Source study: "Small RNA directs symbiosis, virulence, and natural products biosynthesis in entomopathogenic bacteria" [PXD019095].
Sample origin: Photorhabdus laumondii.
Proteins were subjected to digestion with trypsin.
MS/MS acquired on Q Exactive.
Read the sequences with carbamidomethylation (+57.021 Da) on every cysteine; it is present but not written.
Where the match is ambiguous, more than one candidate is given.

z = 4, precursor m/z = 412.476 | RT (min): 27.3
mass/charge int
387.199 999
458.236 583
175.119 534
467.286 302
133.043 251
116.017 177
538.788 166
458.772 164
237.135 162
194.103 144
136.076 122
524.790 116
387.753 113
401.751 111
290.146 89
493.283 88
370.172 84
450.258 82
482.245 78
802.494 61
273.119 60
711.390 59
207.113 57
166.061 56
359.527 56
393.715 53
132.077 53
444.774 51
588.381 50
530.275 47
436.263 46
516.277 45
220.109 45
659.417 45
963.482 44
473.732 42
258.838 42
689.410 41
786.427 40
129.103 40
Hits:
1) VHKPNLINCLAPDR	almost certain, 99%
Monoisotopic mass: 1645.8722 Da; Bond coverage: 9 of 13; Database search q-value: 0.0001; Protein match: Outer membrane protein A (ompA, A0A6L9JDQ2); Protein's organism: Photorhabdus laumondii; Order not fixed by the main ion series: V1-H2, K3-L6
Ion assignments:
133.043 → imm. C(cam)
175.119 → y1
194.103 → y3²⁺
237.135 → b2
273.119 → y2-NH3
290.146 → y2
359.527 → b9³⁺
370.172 → y3-NH3
387.199 → y3
401.751 → b7²⁺
450.258 → b8-NH3²⁺
458.236 → y4
458.772 → b8²⁺
530.275 → b9-NH3²⁺
538.788 → b9²⁺
689.410 → b6
802.494 → b7